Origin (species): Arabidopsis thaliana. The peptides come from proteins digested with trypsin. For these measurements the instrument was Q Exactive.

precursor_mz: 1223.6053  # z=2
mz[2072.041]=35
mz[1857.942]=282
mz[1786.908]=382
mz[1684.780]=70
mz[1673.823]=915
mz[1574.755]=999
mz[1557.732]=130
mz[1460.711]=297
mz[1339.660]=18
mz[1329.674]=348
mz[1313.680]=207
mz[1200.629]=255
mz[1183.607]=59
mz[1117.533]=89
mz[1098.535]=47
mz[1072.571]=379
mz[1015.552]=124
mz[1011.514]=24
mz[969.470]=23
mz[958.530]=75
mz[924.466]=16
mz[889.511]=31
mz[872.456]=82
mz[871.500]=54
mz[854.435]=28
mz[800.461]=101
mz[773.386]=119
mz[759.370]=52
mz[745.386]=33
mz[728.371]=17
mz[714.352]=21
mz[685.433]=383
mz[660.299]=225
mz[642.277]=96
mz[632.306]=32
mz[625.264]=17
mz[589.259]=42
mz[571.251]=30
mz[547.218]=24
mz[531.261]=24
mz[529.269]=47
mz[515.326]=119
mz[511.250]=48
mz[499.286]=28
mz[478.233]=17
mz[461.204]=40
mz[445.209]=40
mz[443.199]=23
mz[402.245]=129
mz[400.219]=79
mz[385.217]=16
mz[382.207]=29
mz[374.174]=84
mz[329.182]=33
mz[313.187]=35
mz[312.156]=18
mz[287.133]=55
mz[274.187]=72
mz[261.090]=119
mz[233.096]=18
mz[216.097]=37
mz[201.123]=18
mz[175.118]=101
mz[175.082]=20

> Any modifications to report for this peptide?
No, none to report.

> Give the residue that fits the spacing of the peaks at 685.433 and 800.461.
The match is aspartate (D): gap 115.028, residue mass 115.027.

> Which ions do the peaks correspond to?
y1 at 175.12; y2 at 274.19; y3 at 402.25; y4 at 515.33; y6 at 685.43; y7 at 800.46; y8 at 871.50; y9 at 958.53; y10 at 1015.55; y11 at 1072.57; y12 at 1200.63; y13 at 1329.67; y14 at 1460.71; y15 at 1574.76; y16 at 1673.82; y17 at 1786.91; y18 at 1857.94; b2 at 261.09; b3 at 374.17; b4 at 461.20; b5 at 589.26; b6 at 660.30; b7 at 773.39; b8 at 872.46; b10 at 1117.53; y3-17 at 385.22; y12-17 at 1183.61; b4-18 at 443.20; b5-18 at 571.25; b8-18 at 854.44; b9-17 at 969.47; a2 at 233.10; a6 at 632.31; a7 at 745.39; internal LS at 201.12; internal SQ at 216.10; internal SQA at 287.13; internal QAI at 313.19; internal LSQ at 329.18; internal LSQA at 400.22

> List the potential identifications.
MELSQAIVNMEQGGSADGLLQVR
Match confidence: 99%
Not ruled out: nothing close

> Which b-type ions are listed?
b2, b3, b4, b5, b6, b7, b8 and b10.